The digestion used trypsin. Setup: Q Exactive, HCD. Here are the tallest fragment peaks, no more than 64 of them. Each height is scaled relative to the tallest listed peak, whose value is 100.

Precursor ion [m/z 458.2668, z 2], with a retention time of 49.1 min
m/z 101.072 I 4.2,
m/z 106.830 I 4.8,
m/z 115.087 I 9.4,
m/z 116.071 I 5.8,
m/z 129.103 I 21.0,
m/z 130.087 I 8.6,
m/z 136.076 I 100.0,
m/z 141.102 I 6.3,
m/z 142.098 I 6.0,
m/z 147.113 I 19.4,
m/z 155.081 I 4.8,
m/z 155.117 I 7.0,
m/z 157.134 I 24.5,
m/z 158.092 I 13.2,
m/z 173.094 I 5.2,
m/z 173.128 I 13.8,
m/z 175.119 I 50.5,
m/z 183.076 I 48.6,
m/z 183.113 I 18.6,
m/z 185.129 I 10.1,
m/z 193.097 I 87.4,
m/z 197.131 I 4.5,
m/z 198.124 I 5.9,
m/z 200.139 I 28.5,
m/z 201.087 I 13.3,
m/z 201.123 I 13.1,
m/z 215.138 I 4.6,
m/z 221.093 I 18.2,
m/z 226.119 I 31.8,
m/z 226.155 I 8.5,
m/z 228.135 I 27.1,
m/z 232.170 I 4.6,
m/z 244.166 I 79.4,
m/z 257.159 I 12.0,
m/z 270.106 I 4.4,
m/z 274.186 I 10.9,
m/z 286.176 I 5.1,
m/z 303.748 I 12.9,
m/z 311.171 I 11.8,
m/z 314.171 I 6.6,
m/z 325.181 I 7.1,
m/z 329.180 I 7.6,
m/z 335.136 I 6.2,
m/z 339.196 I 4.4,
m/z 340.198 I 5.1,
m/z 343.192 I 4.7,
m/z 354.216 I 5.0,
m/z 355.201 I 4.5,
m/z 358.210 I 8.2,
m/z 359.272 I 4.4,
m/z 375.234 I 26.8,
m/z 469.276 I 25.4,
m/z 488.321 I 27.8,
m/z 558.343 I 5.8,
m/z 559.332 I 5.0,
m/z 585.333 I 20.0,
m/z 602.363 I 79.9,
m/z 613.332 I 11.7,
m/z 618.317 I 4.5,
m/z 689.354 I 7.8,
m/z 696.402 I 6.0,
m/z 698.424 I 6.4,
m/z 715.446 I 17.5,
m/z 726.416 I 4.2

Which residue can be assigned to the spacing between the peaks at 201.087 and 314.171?
Here the gap is 113.084, a match for leucine or isoleucine (L/I) with its residue mass of 113.084.

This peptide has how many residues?
The peptide has 8 residues.

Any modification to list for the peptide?
Yes, the following: acetylation on the N-terminus.

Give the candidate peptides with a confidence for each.
  [+42.0106]-SALNLTVR, probability 99%

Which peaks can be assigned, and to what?
y5 602.363
y1 175.119
b2-H2O 183.076
y4 488.321
y3 375.234
y5-NH3 585.333
y6 715.446
b2 201.087
y1-NH3 158.092
y2-NH3 257.159
int. NLT-H2O 311.171
y2 274.186
y3-NH3 358.210
int. NLT 329.180
b3 314.171
y6-NH3 698.424
a2 173.094
a3 286.176

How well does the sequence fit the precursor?
theoretical_mz=458.2665; error=+0.6 ppm.

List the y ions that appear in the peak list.
y1, y2, y3, y4, y5 and y6.

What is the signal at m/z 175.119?
m/z 175.119 is due to y1, that is, the last residue (R), charge 1+.